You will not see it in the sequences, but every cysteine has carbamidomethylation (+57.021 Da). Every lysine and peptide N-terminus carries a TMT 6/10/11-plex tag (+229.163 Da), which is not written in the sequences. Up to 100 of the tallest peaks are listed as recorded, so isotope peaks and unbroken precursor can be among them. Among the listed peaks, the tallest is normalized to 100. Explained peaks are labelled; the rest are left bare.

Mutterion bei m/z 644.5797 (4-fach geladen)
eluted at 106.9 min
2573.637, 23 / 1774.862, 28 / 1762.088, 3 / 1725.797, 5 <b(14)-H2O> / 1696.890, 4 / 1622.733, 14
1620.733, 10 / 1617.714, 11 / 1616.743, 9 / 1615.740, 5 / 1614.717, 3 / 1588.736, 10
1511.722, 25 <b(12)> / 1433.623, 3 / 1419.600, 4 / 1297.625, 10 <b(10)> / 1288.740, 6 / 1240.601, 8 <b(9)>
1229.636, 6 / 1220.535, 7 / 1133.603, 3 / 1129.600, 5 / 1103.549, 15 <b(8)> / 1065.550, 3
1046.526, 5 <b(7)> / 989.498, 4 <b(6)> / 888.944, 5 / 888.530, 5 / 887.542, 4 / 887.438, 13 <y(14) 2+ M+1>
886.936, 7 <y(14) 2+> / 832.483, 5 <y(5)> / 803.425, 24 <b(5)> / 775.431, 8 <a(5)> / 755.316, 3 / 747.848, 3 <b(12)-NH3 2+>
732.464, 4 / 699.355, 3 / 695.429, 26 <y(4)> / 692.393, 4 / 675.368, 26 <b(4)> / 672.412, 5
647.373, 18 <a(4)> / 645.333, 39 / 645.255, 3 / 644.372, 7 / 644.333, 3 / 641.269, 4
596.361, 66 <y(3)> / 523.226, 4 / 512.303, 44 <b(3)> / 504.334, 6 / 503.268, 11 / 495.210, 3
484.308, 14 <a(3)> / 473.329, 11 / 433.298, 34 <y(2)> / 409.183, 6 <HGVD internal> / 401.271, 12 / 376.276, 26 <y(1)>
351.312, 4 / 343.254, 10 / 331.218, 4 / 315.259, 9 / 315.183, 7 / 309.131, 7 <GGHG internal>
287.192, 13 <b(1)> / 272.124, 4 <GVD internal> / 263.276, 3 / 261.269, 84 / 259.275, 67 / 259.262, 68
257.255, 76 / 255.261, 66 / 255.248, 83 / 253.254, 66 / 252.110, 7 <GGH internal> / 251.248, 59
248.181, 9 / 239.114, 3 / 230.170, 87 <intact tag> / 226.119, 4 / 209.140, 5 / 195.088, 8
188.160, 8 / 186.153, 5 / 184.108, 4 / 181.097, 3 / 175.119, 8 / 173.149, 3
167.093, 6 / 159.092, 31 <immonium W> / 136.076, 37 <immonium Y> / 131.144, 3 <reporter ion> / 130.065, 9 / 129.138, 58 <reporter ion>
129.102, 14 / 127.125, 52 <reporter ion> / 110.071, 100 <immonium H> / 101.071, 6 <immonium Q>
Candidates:
1. GPQYQWGGHGVDMTHVYGK (prob. 0.99)
Precursor error: +2.1 ppm | Matched intensity: 45% | Bonds covered: 15 of 18 | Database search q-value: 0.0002 | Measured neutral mass: 2574.290 Da

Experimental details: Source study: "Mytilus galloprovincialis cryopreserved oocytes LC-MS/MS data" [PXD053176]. Sample source (organism): Mytilus galloprovincialis. Experimental condition: material: oocytes; multiplexed conditions: seawater control, DMSO 1.5 M, ethylene glycol 1.5 M, each cryoprotectant with flash freezing or monitored slow freezing; fraction: 6. Cleaved with trypsin. MS used: LTQ Orbitrap Elite.